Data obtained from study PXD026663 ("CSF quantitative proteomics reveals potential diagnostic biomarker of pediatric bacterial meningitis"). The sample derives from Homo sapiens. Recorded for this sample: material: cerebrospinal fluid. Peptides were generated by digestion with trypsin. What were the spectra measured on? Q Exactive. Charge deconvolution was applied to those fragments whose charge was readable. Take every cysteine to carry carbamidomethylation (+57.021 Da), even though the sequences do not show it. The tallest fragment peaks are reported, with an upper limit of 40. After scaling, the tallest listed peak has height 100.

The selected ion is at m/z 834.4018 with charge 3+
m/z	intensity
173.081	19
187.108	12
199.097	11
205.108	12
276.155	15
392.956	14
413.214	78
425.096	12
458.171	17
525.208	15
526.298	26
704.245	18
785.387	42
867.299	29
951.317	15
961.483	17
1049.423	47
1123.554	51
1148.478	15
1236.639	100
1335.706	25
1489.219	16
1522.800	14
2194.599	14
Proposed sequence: MPCAEDYLSVVLN(-17.03)QLCVLHEK
Assignment confidence: 30%
Alternative assignments: MPCAEDYLSVVLNQ(-17.03)LCVLHEK, 10%
Fragment matches under the best match: 1236.639: y(10), 413.214: y(3), 1123.554: y(9), 867.299: b(7), 526.298: y(4), 1335.706: y(11), 458.171: int(PCAE), 276.155: y(2), 1148.478: b(10)-H2O, 187.108: int(SV)